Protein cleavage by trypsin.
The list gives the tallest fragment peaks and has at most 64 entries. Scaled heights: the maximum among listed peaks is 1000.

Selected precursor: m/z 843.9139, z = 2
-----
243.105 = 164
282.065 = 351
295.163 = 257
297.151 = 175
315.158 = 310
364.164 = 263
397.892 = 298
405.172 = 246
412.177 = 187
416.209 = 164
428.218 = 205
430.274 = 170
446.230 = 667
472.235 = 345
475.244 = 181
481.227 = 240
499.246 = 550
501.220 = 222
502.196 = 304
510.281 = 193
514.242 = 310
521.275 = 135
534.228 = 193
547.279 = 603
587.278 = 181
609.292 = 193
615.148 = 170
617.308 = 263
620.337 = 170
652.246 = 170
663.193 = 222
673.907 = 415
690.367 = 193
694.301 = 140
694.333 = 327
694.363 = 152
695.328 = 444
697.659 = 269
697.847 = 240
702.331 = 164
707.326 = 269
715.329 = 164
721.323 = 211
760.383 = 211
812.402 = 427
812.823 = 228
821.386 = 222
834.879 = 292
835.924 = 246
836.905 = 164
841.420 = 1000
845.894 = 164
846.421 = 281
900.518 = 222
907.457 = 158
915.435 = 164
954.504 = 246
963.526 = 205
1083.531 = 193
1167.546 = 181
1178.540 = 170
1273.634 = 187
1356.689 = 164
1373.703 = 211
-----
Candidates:
#1 [+57.0215]-GTVTTSEIFFTSPSR (prob. 70%)
Labelled peaks:
841.420  y7
446.230  y4
547.279  y5
499.246  b5-H2O
846.421  b8
954.504  y8
428.218  y4-H2O
1083.531  y9
297.151  b3-H2O
416.209  b4
715.329  b7-H2O
694.363  y6